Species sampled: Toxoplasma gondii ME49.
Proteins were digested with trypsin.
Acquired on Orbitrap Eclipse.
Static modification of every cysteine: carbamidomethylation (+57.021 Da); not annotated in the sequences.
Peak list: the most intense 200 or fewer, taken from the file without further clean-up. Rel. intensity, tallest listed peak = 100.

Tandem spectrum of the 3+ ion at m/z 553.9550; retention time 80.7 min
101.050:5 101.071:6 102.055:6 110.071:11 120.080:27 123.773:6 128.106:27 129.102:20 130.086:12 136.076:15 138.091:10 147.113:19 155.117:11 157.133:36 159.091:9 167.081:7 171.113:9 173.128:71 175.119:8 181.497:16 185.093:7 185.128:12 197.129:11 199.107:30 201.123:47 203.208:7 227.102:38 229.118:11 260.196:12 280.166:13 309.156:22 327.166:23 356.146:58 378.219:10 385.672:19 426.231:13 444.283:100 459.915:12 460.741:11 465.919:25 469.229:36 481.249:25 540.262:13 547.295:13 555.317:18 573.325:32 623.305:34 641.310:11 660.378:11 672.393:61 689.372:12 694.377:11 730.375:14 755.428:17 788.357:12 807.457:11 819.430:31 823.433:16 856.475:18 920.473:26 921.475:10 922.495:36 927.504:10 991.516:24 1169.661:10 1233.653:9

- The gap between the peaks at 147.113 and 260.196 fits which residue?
  The interval measures 113.083 and matches leucine or isoleucine (L/I), residue mass 113.084.

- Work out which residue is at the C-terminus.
  Lysine [K].

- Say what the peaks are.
  102.055 (immonium E), 129.102 (y1-H2O), 130.086 (y1-NH3), 147.113 (y1), 173.128 (a2), 201.123 (b2), 260.196 (y2), 280.166 (b3-H2O), 356.146 (internal PEE), 444.283 (y4), 460.741 (y8++), 469.229 (internal PEEL), 573.325 (y5), 672.393 (y6), 730.375 (y13++), 755.428 (y7-CH4SO), 819.430 (y7), 823.433 (b8-H2O), 856.475 (y8-CH4SO), 920.473 (y8), 921.475 (y8 iso1), 991.516 (y9), 1233.653 (y11)

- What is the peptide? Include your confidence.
  VTPEELATM(ox)VEPSLK - 99%

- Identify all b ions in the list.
  b2.

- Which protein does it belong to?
  Rhoptry kinase family protein ROP11 (Incomplete catalytic triad) (ROP11, S8G6C2), residues 134 to 148.

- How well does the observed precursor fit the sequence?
  Calculated m/z 553.9552 implies an error of -0.3 ppm.